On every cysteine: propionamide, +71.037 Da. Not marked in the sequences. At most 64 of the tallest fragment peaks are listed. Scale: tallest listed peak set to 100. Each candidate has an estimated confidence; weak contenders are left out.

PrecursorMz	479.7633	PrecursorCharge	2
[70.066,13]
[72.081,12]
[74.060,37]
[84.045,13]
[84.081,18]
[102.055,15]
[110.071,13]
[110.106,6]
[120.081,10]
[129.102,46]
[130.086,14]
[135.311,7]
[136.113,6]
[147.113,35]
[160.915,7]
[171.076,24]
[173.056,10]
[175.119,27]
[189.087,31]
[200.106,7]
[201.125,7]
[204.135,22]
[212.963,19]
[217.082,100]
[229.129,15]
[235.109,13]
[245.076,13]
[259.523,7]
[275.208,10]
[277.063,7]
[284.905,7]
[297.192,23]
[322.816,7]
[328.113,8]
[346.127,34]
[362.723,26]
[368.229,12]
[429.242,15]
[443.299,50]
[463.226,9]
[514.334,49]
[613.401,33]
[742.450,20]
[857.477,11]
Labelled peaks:
b2+	217.082
y4+	443.299
y5+	514.334
y1-H2O+	129.102
a1+	74.060
y1+	147.113
b3+	346.127
y6+	613.401
a2+	189.087
y7-H2O++	362.723
int PAK	297.192
y7+	742.450
Imm-K-NH3	84.081
Imm-E	102.055
y8++	429.242
y1-NH3+	130.086
Imm-E-H2O	84.045
int DE	245.076
Imm-P	70.066
int APAK	368.229
Imm-V	72.081
y8+	857.477
y2+	275.208
b3-H2O+	328.113
Best hit: TDEVAPAKK - very high, 99%
Modified residues: none
Chemical formula: C41H71N11O15
Monoisotopic mass: 957.5131 Da
Precursor error: -1.1 ppm
Explained intensity: 73%
Bonds covered: 7 of 8
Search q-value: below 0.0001
Protein: ATP-citrate synthase (ACLY, Q32PF2)
Taxon: Bos taurus
Order taken from the database: P6-A7

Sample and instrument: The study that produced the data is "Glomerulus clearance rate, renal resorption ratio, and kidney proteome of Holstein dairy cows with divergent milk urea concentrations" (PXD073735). Sample: Bos taurus. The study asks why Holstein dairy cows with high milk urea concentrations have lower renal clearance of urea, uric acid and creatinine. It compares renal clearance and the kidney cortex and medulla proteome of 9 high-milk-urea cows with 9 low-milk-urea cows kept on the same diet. Experimental condition: strain: German Holstein; material: kidney cortex and medulla; medium: total mixed ration, 15% crude protein. Protein cleavage by trypsin. Source instrument: Q Exactive HF.